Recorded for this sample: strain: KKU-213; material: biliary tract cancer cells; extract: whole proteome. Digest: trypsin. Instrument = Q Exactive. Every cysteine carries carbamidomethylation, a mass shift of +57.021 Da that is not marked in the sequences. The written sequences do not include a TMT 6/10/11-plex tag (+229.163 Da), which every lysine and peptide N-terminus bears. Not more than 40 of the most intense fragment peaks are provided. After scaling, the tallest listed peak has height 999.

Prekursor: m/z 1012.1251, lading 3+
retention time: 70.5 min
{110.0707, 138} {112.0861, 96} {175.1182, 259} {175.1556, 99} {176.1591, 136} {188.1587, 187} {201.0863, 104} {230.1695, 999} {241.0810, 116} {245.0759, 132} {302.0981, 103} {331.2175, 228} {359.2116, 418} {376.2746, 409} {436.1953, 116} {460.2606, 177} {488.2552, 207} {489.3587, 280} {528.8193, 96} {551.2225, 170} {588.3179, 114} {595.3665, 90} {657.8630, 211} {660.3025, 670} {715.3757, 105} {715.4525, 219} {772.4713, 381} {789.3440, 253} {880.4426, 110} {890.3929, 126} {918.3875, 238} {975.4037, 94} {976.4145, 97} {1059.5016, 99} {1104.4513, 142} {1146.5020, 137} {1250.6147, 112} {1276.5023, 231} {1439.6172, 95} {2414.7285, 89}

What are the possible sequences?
{"EEGDEEGEGDEAEDEEQRGPELK": 0.99}

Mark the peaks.
376.2746 y1; 489.3587 y2; 715.4525 y4; 772.4713 y5; 528.8193 y7(2+); 657.8630 y9(2+); 715.3757 y10(2+); 359.2116 b1; 488.2552 b2; 660.3025 b4; 789.3440 b5; 918.3875 b6; 975.4037 b7; 1104.4513 b8; 1276.5023 b10; 331.2175 a1; 460.2606 a2; 890.3929 a6; 201.0863 internal EA; 245.0759 internal DE; 302.0981 internal EGD; 112.0861 imm(R-NH3); 230.1695 tag ion; 976.4145 b7 13C

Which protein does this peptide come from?
Transcription elongation factor SPT6 (SUPT6H, Q7KZ85), residues 494 to 516.

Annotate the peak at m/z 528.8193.
Identity of m/z 528.8193: y7(2+) - the last 7 residues (QRGPELK), charge 2+.